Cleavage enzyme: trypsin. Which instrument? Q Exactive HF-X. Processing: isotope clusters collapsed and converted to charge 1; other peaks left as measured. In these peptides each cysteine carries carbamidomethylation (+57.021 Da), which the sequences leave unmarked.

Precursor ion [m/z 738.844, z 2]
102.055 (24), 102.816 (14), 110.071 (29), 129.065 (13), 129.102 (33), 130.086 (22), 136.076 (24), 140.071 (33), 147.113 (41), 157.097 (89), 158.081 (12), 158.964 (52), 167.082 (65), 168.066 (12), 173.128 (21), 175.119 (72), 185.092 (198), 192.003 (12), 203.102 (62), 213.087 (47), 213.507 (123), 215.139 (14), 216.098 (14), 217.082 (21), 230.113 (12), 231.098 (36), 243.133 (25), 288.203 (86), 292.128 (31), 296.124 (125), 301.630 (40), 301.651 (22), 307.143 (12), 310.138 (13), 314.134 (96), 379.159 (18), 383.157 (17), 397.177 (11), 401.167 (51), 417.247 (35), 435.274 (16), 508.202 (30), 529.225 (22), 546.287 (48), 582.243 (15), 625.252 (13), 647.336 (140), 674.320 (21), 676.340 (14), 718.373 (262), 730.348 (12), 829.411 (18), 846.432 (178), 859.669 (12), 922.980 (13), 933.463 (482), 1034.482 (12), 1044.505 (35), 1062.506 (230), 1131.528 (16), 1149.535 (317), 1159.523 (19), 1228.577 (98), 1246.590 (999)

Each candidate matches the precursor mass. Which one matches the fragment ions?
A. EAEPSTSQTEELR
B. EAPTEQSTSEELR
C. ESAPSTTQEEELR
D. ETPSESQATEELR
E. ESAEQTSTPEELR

Option D. Looking at matched b and y ions, we get 6 for A, 5 for B, 6 for C, 13 for D and 6 for E.

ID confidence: 99%
Fragment assignments: 175.119 y1+, 288.203 y2+, 417.247 y3+, 546.287 y4+, 647.336 y5+, 718.373 y6+, 846.432 y7+, 933.463 y8+, 1062.506 y9+, 1149.535 y10+, 1246.590 y11+, 674.320 y12++, 231.098 b2+, 829.411 y7-NH3+, 1131.528 y10-H2O+, 1228.577 y11-H2O+, 213.087 b2-H2O+, 310.138 b3-H2O+, 102.055 a1+, 203.102 a2+, 157.097 int. PS-CO, 167.082 int. PS-H2O, 185.092 int. PS, 215.139 int. EL-CO, 216.098 int. SQ, 217.082 int. SE, 243.133 int. EL, 296.124 int. PSE-H2O, 314.134 int. PSE, 401.167 int. PSES, 529.225 int. PSESQ